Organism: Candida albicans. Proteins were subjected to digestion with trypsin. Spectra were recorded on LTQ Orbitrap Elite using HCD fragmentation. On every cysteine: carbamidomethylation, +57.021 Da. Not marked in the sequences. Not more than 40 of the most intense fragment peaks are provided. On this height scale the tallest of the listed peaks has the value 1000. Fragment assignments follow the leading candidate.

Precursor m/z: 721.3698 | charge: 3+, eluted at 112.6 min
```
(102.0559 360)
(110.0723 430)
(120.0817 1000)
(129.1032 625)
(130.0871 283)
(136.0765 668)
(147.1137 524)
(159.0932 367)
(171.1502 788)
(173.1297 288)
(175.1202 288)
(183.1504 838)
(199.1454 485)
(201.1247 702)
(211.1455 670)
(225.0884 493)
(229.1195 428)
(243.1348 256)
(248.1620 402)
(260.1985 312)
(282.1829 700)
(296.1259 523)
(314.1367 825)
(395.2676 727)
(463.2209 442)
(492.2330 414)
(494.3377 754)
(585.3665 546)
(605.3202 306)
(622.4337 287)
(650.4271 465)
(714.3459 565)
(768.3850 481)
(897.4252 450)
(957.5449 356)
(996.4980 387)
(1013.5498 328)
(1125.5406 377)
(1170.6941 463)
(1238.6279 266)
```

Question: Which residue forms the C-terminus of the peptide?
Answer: K = lysine.

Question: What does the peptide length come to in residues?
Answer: 19 residues long.

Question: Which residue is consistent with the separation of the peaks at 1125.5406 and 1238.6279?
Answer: Subtraction gives 113.0873, which matches the residue mass of leucine or isoleucine (L/I) (113.0841).

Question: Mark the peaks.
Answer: immonium E 102.0559, y1-H2O 129.1032, y1-NH3 130.0871, immonium Y 136.0765, y1 147.1137, a2 171.1502, b2 199.1454, y2 248.1620, y4 492.2330, y5 605.3202, b7 714.3459, y6 768.3850, y7 897.4252, y8 996.4980, y9 1125.5406, y10 1238.6279

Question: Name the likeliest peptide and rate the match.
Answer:
1) VVESNGQPLIEVEYLDETK (confidence 99%)

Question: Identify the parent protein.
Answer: Hsp70 chaperone Ssb (SSB1, Q5A397), residues 96 to 114.

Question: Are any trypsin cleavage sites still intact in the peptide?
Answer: None present.